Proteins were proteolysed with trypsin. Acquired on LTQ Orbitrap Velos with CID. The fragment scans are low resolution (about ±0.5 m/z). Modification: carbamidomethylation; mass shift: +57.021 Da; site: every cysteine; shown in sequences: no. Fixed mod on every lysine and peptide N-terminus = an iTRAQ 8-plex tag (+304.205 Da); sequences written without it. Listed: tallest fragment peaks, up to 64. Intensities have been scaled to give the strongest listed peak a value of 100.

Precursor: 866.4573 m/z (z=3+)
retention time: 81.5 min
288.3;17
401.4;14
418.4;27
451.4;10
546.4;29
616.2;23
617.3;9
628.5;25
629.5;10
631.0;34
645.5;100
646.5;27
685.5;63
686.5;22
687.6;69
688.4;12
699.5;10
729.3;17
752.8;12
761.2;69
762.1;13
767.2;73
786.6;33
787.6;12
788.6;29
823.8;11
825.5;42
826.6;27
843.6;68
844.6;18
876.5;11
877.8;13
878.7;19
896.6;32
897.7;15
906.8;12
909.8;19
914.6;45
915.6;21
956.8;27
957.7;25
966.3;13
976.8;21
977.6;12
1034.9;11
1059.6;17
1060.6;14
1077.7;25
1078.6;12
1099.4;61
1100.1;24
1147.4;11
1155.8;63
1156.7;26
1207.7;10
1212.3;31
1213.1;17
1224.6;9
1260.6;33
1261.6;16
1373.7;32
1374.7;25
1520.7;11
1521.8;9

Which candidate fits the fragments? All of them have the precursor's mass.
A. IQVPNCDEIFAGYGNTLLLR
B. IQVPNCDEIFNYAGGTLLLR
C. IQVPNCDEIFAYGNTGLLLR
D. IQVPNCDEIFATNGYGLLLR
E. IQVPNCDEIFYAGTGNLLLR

The peptide is IQVPNCDEIFYAGTGNLLLR (E).

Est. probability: 99%
Marked peaks: 288.3 [y2], 401.4 [y3], 418.4 [b1], 546.4 [b2], 628.5 [y5], 629.5 [y5 13C], 631.0 [b8^2], 645.5 [b3], 646.5 [b3 13C], 685.5 [y6], 686.5 [y6 13C], 687.6 [b9^2], 761.2 [b10^2], 786.6 [y7], 787.6 [y7 13C], 825.5 [y8-H2O], 843.6 [y8], 844.6 [y8 13C], 896.6 [y9-H2O], 897.7 [y9-H2O 13C], 906.8 [b13^2], 914.6 [y9], 915.6 [y9 13C], 976.8 [b15-H2O^2 or y17^2], 1077.7 [y10], 1078.6 [y10 13C], 1099.4 [b17^2], 1155.8 [b18^2], 1207.7 [y11-NH3], 1212.3 [b19^2], 1224.6 [y11], 1260.6 [b8], 1261.6 [b8 13C], 1373.7 [b9], 1374.7 [b9 13C]